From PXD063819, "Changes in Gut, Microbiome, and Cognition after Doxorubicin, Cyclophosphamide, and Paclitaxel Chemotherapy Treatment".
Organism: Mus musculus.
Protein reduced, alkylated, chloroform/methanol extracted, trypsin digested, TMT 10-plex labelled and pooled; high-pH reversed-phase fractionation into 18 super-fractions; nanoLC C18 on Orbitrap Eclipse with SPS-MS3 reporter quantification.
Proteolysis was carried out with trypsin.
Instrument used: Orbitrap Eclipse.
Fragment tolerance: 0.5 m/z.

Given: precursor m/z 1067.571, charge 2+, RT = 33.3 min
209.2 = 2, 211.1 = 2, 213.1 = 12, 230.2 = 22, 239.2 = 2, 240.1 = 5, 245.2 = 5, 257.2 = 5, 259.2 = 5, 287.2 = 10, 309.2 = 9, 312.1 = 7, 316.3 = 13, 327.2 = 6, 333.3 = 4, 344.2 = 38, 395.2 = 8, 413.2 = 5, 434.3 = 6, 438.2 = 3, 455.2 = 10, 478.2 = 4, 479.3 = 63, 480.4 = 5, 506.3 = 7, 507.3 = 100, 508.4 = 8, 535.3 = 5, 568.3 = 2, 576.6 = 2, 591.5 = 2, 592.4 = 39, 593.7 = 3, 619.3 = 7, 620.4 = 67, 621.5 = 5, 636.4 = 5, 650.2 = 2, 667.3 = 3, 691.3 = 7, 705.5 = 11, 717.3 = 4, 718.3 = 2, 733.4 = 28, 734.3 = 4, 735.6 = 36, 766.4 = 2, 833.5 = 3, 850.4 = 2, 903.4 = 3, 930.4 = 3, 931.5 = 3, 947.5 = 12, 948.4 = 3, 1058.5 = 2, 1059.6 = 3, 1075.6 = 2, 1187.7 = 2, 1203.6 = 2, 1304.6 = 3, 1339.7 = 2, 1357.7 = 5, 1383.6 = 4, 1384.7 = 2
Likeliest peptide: [+229.1629]-GGYIIPTQQPDVTTTASR - very strong, 99%
Modified residues: a TMT 6/10/11-plex tag on the N-terminus
Calculated monoisotopic mass: 2133.1269 Da
Cleavages seen: 15 of 17
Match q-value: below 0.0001
Protein: Sucrase-isomaltase, intestinal (Sis, F8VQM5)
Protein's organism: Mus musculus
Precursor neutral mass: 2133.127 Da
Marked peaks:
ion	m/z
y3	333.3
y4	434.3
y5	535.3
y6	636.4
y7	735.6
y8	850.4
y9	947.5
y10	1075.6
y12	1304.6
b1	287.2
b2	344.2
b3	507.3
b4	620.4
b5	733.4
b7	931.5
b8	1059.6
b9	1187.7
y2-NH3	245.2
y6-NH3	619.3
y7-H2O	717.3
y8-NH3	833.5
y9-NH3	930.4
y13-H2O	1383.6
b2-NH3	327.2
a1	259.2
a2	316.3
a3	479.3
a4	592.4
a5	705.5
b3 M+1	508.4
b4 M+1	621.5
b5 M+1	734.3
y9 M+1	948.4